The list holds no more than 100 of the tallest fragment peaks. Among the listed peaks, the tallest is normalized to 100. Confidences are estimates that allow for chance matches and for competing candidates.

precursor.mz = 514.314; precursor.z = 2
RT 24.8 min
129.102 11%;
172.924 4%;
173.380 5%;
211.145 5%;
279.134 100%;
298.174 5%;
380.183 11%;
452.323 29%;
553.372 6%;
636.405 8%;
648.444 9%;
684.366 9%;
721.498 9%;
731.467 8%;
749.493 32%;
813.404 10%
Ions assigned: {"279.13": "y2", "380.18": "y3", "452.32": "b4", "648.44": "b6", "749.49": "b7", "721.50": "a7", "211.15": "int. PI", "298.17": "int. PVT"}
Candidates, best first:
1. KPIIPVTPY: 0.75
2. something unlisted: 0.25

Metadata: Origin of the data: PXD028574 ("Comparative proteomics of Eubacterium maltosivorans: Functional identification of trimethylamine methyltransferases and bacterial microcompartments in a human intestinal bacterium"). The analysed material came from Eubacterium maltosivorans. Conditions of this sample: material: cells; medium: basal medium with 2.5 g/L peptone and 2.5 g/L yeast extract; treatment: betaine; dose: 20 mM; time: late exponential phase. Digestion: trypsin. The fragmentation method was HCD, and the measurements were made on Orbitrap Exploris 480.